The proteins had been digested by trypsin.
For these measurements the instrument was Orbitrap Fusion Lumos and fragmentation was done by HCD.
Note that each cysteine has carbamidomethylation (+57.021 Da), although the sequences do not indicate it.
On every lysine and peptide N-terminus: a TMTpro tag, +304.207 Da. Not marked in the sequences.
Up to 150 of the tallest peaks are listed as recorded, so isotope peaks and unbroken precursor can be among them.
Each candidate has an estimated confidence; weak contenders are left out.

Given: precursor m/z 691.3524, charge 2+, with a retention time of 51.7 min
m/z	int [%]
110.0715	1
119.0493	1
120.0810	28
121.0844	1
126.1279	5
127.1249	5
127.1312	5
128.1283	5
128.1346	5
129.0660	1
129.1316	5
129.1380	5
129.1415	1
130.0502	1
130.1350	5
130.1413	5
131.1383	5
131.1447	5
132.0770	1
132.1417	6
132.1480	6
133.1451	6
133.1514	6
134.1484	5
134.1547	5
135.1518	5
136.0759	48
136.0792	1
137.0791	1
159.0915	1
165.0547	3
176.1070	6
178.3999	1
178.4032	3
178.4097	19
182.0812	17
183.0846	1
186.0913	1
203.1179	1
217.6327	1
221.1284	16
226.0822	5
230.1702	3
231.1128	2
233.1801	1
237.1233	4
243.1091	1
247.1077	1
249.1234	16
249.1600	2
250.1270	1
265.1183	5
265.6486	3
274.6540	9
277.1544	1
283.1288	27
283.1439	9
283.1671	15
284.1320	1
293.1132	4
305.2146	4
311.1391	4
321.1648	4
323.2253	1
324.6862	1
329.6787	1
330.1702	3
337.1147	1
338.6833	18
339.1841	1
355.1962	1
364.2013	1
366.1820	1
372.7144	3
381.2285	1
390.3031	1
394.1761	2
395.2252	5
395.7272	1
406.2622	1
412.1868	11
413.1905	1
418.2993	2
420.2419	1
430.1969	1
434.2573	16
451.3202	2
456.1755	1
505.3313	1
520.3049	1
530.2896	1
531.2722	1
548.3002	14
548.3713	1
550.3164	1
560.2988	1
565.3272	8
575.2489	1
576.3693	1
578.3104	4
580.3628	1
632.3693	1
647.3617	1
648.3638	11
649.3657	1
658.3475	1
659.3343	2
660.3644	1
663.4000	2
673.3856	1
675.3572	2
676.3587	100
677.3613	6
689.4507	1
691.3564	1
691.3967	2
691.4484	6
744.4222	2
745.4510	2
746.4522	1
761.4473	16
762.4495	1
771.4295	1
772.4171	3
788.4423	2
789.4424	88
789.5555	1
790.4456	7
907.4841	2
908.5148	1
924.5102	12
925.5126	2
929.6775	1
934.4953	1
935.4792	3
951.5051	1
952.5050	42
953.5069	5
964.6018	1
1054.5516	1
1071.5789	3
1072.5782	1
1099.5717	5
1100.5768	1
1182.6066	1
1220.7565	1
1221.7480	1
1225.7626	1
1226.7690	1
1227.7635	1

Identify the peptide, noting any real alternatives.
ENQLYFTY, near certain

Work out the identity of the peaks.
120.0810 -> Imm-F, 121.0844 -> Imm-F isotope, 126.1279 -> tag reporter, 127.1249 -> tag reporter, 127.1312 -> tag reporter, 128.1283 -> tag reporter, 128.1346 -> tag reporter, 129.1316 -> tag reporter, 129.1380 -> tag reporter, 129.1415 -> tag reporter, 130.1350 -> tag reporter, 130.1413 -> tag reporter, 131.1383 -> tag reporter, 131.1447 -> tag reporter, 132.1417 -> tag reporter, 132.1480 -> tag reporter, 133.1451 -> tag reporter, 133.1514 -> tag reporter, 134.1484 -> tag reporter, 134.1547 -> tag reporter, 135.1518 -> tag reporter, 136.0759 -> Imm-Y, 137.0791 -> Imm-Y isotope, 182.0812 -> y1, 183.0846 -> y1 isotope, 221.1284 -> int. FT-CO, 231.1128 -> int. FT-H2O, 243.1091 -> int. NQ, 249.1234 -> int. FT, 249.1600 -> int. LY-CO, 250.1270 -> int. FT isotope, 265.1183 -> y2-H2O, 277.1544 -> int. LY, 283.1288 -> y2, 283.1439 -> int. YF-CO, 284.1320 -> y2 isotope, 305.2146 -> whole tag, 311.1391 -> int. YF, 406.2622 -> a1, 412.1868 -> y3-H2O, 413.1905 -> y3-H2O isotope, 430.1969 -> y3, 434.2573 -> b1, 520.3049 -> a2, 530.2896 -> b2-H2O, 531.2722 -> b2-NH3, 548.3002 -> b2, 575.2489 -> y4-H2O, 648.3638 -> a3, 649.3657 -> a3 isotope, 658.3475 -> b3-H2O, 659.3343 -> b3-NH3, 676.3587 -> b3, 677.3613 -> b3 isotope, 691.3564 -> parent^2+, 761.4473 -> a4, 762.4495 -> a4 isotope, 771.4295 -> b4-H2O, 772.4171 -> b4-NH3, 789.4424 -> b4, 790.4456 -> b4 isotope, 924.5102 -> a5, 925.5126 -> a5 isotope, 934.4953 -> b5-H2O, 935.4792 -> b5-NH3, 952.5050 -> b5, 953.5069 -> b5 isotope, 1071.5789 -> a6, 1072.5782 -> a6 isotope, 1099.5717 -> b6, 1100.5768 -> b6 isotope, 1182.6066 -> b7-H2O

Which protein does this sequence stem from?
Transmembrane 9 superfamily member 4 (TM9SF4, Q92544), residues 245 to 252.

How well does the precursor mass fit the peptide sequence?
The theoretical m/z is 691.3516, which gives an error of +1.2 ppm.

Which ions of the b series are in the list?
b1, b2, b3, b4, b5 and b6.